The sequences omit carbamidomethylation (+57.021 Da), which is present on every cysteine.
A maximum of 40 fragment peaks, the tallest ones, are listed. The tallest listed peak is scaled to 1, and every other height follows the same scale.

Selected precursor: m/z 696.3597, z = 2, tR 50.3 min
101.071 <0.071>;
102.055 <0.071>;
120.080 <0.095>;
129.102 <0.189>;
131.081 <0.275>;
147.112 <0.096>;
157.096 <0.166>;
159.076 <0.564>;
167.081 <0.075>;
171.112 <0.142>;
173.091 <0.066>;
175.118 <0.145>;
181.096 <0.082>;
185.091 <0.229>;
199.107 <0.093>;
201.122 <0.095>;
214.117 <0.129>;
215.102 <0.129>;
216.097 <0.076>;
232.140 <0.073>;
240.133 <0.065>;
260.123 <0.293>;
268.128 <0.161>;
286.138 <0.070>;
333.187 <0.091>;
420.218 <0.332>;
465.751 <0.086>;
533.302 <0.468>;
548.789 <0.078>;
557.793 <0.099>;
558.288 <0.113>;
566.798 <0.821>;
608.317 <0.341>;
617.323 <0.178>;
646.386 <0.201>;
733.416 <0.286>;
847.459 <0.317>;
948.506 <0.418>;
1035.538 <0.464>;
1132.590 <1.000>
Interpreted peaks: y1+ +R (175.118); y2+ +G (232.140); y3+ +T (333.187); y4+ +S (420.218); y5+ +L (533.302); y6+ +I (646.386); y7+ +S (733.416); y8+ +N (847.459); y9+ +T (948.506); y10+ +S (1035.538); y11+ +P (1132.590); y11++ (566.798); y12++ +T (617.323); b2+ +SA (159.076); b3+ +T (260.123); y9-H2O++ (465.751); y11-H2O++ (557.793); y11-NH3++ (558.288); y12-H2O++ (608.317); a2+ (131.081); PS-CO internal (157.096); PS-H2O internal (167.081); TP-CO internal (171.112); AT internal (173.091); TP-H2O internal (181.096); PS internal (185.091); TP internal (199.107); SI internal (201.122); TN internal (216.097); TPS-H2O internal (268.128); TPS internal (286.138)
Best hit: SATPSTNSILSTGR
How sure: confident, 99%
Modified residues: none
Molecular formula: C56H98N18O23
Monoisotopic mass: 1390.7052 Da
Intensity explained: 89%
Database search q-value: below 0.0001
Species: Sparus aurata
Observed mass: 1390.705 Da
Order taken from the database: S1-A2

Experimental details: Taxonomy: Sparus aurata. Sample details: material: skin mucus; treatment: hypoxia. The proteins underwent trypsin digestion. Acquisition instrument: Q Exactive.